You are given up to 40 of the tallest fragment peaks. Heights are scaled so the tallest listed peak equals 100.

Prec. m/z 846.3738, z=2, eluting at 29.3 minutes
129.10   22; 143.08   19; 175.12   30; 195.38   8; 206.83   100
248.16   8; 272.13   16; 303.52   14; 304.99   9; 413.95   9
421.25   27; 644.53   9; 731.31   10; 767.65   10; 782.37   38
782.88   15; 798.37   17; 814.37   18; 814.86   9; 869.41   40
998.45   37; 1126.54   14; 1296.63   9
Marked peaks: [(175.12, "y1"), (421.25, "y3"), (798.37, "y6"), (869.41, "y7"), (998.45, "y8"), (1126.54, "y9"), (143.08, "b2"), (272.13, "b3"), (814.37, "precursor-CH4SO++")]
Call: AAEM[Oxidation]M[Oxidation]KEAFDDFVR (0.99)
Cleavages seen: 8 of 13
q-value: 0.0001
Protein's organism: Pyrococcus furiosus
Measured neutral mass: 1690.733 Da

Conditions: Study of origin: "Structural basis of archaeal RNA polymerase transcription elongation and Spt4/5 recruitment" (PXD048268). The sample derives from Pyrococcus furiosus. Experimental condition: material: His-tag affinity eluate from cell lysate; genotype: His-tagged rpoD (RNA polymerase subunit D); treatment: pulldown bait: His-tagged RNA polymerase; time: 12 hours growth; medium: half-strength SME with yeast extract, peptone, pyruvate; setting: 95 °C, anaerobic. Cleavage enzyme: trypsin. Instrument for these spectra: Q Exactive HF.